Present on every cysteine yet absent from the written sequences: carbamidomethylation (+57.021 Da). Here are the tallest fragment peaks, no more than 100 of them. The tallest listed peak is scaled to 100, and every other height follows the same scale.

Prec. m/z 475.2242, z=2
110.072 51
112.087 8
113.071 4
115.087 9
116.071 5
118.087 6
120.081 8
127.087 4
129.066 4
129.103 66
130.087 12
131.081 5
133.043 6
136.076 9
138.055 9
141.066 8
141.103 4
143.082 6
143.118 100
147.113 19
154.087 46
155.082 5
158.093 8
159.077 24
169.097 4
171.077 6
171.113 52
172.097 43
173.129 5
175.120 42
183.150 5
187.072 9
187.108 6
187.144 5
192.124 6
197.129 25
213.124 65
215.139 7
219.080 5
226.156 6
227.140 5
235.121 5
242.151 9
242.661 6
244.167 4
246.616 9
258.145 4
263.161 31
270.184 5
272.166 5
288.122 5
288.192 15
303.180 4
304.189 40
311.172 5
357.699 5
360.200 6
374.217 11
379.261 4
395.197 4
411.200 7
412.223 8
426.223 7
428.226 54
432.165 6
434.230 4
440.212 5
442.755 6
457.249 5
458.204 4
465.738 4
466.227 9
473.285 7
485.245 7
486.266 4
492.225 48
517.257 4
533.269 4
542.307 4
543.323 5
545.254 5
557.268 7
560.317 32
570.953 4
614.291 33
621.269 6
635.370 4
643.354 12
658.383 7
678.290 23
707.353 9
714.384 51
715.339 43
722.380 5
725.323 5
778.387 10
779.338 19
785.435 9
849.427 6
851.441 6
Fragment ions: y1-H2O 129.103, y1-NH3 130.087, y1 147.113, y4^2+ 246.616, b2 258.145, b3-H2O 311.172, b4-H2O 440.212, precursor-H2O^2+ 466.227, y4 492.225, y5 621.269
Proposed peptides:
  KEAEESEK	0.70
Neutral mass: 948.434 Da

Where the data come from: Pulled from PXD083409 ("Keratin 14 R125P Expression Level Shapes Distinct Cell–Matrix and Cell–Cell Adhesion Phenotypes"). The analysed material came from Homo sapiens. Conditions of this sample: material: integrin adhesion complexes from keratinocytes; time: 72 h culture; extract: DTBP-crosslinked integrin adhesion complex isolation, in-gel trypsin digestion. Proteins were digested with trypsin. The peptides were measured on Q Exactive HF.